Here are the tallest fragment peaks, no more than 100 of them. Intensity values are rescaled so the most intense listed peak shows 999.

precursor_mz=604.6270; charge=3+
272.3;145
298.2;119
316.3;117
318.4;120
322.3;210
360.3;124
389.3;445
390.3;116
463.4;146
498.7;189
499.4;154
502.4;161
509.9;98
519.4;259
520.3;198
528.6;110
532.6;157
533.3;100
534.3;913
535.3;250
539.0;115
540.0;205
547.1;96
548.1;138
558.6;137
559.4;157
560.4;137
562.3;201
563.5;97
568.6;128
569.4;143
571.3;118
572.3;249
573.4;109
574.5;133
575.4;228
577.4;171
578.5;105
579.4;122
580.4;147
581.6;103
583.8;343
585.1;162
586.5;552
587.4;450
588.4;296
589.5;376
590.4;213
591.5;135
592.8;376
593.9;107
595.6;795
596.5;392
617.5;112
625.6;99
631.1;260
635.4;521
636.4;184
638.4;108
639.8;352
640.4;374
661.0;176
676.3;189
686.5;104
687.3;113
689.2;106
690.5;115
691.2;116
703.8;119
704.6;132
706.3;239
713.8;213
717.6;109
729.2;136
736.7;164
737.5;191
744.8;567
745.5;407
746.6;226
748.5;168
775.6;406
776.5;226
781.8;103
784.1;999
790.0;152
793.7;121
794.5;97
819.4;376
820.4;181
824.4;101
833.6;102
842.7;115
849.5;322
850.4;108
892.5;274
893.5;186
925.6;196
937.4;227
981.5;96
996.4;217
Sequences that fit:
#1 SKSEMLVEC(cam)LTPDFR (0.99)
Precursor mass error: -0.1 ppm
Bond coverage: 8 of 14
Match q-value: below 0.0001
Neutral mass: 1810.859 Da
Order taken from the database: S1-M5, E8-C9, P12-D13
Labelled peaks: y2 (322.3) | y8++ (519.4) | y4 (534.3) | y4 iso1 (535.3) | b10++ (589.5) | y10++ (625.6) | y5 (635.4) | y5 iso1 (636.4) | b11++ (639.8) | b6 (676.3) | y6 (748.5) | b7 (775.6) | b7 iso1 (776.5) | b14++ (819.4)

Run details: The sample derives from Magallana gigas. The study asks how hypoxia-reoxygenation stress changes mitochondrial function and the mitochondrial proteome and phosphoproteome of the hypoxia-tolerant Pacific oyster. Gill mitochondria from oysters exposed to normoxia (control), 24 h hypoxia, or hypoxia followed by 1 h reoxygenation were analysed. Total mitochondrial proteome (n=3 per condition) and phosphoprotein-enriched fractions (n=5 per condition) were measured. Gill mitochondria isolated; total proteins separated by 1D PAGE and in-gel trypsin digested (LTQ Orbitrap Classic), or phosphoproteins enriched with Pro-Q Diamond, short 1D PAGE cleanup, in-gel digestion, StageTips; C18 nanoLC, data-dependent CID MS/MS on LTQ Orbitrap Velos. The sample: material: gill mitochondria; extract: phosphoprotein-enriched mitochondrial proteins. The proteins were cleaved with trypsin. Which fragmentation method? CID. Fragment masses are of low resolution, good to about 0.5 m/z.